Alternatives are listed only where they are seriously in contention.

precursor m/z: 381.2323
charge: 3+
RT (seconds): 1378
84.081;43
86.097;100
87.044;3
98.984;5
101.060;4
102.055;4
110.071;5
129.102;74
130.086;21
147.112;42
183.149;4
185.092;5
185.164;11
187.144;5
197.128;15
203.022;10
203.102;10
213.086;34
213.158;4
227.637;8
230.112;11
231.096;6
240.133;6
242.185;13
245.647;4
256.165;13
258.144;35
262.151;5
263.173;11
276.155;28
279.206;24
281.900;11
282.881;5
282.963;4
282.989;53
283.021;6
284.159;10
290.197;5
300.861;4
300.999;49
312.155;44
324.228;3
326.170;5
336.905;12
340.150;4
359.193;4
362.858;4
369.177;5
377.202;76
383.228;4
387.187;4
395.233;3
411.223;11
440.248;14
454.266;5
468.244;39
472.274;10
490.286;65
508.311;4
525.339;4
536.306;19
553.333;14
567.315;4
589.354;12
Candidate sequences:
  LKPDVVITEK (confidence 99%)
PTMs: none; Elemental formula: C52H92N12O16; Calculated mass: 1140.6754 Da; Error: -0.3 ppm; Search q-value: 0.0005; Order not fixed by the main ion series: L1-K2, P3-D4
Ion assignments: imm L/I = 86.097, y3+ = 377.202, y1-H2O+ = 129.102, y4+ = 490.286, internal PDV = 312.155, imm K-NH3 = 84.081, y1+ = 147.112, y2-H2O+ = 258.144, internal PD = 213.086, y2+ = 276.155, y1-NH3+ = 130.086, b5-NH3+ = 536.306, internal KPDV = 440.248, b5+ = 553.333, b2+ = 242.185, y5+ = 589.354, internal PDVV = 411.223, internal VI-CO = 185.164, y4-H2O+ = 472.274, internal TE-CO = 203.102, b4++ = 227.637, internal TE = 231.096, b4+ = 454.266, internal PD-CO = 185.092, y4++ = 245.647, a5+ = 525.339, y3-H2O+ = 359.193, imm E = 102.055, internal VI = 213.158

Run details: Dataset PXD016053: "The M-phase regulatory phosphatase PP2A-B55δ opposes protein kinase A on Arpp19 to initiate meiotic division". Species of origin: Xenopus laevis. Proteolytic enzyme: trypsin. The data come from Q Exactive Plus.